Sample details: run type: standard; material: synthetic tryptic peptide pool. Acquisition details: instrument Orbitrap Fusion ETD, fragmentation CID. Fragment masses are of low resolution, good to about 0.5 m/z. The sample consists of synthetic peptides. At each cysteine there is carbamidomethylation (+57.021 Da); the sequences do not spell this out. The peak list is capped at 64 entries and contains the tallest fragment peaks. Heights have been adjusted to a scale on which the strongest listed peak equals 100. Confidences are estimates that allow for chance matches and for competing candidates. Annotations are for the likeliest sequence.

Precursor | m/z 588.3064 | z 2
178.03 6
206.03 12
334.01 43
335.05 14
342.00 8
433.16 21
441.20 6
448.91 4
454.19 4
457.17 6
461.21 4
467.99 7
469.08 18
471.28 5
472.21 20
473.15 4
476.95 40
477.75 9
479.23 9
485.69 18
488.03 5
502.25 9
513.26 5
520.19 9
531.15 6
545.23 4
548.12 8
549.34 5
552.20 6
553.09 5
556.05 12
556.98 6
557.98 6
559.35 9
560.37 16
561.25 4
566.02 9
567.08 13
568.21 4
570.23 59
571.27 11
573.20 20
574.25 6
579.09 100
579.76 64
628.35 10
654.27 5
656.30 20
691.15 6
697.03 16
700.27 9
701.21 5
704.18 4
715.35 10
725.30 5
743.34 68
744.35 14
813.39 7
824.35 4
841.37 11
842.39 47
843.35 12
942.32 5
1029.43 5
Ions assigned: a1 = 178.03; b1 = 206.03; b2 = 334.01; b3 = 433.16; y4-H2O = 454.19; y4 = 472.21; y4 isotope = 473.15; y9-H2O++ = 476.95; y9++ = 485.69; b4-H2O = 502.25; b4 = 520.19; b5-H2O = 573.20; parent-H2O++ = 579.09; y6 = 656.30; b6 = 704.18; y7-H2O = 725.30; y7 = 743.34; y7 isotope = 744.35; a7 = 813.39; b7 = 841.37; y8 = 842.39; y8 isotope = 843.35; b8 = 942.32; b9 = 1029.43
Proposed peptide: [Acetyl]-YQVSALHTSK, probability 85%
PTMs: acetylation on the N-terminus
Chemical formula: C52H82N14O17
Backbone bonds with an ion: 8 of 9
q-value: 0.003
Neutral mass: 1174.598 Da